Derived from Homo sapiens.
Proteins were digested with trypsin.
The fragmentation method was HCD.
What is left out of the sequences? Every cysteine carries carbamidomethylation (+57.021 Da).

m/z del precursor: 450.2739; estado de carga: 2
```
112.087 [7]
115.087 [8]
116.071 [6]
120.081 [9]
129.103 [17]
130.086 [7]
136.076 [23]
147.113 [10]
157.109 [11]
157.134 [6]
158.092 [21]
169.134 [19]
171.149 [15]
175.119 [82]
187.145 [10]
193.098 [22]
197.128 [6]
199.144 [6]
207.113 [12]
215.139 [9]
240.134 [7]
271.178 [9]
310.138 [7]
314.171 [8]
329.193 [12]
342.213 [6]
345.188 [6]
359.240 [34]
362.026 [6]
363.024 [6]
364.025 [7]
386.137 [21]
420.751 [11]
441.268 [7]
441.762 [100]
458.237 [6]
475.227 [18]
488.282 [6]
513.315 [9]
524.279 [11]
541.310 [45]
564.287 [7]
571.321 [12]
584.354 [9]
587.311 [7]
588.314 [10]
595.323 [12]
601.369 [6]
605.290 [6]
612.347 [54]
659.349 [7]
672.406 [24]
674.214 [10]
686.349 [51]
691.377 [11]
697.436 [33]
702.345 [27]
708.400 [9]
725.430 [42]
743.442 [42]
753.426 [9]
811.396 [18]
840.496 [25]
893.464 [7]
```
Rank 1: RAALQ[+0.9840]ALR
Conf.: 0.99
Modified residues: deamidation on Q5 | Formula: C38H70N14O11 | Calculated monoisotopic mass: 898.5348 Da | Intensity explained: 54% | Organism: Homo sapiens | Residues the ladder does not order: none
Ion assignments:
ion	m/z
prec-NH3++	441.762
y1	175.119
b6	612.347
b5	541.310
y7	743.442
b7	725.430
y3	359.240
a7	697.436
y6	672.406
y1-NH3	158.092
b6-NH3	595.323
b5-NH3	524.279
y1-H2O	157.109
a6	584.354
a5	513.315
y2-NH3	271.178
b7-NH3	708.400
internal ALQ[+0.9840]	314.171
prec-H2O++	441.268
imm R-NH3	112.087
y5	601.369
y3-NH3	342.213
y4	488.282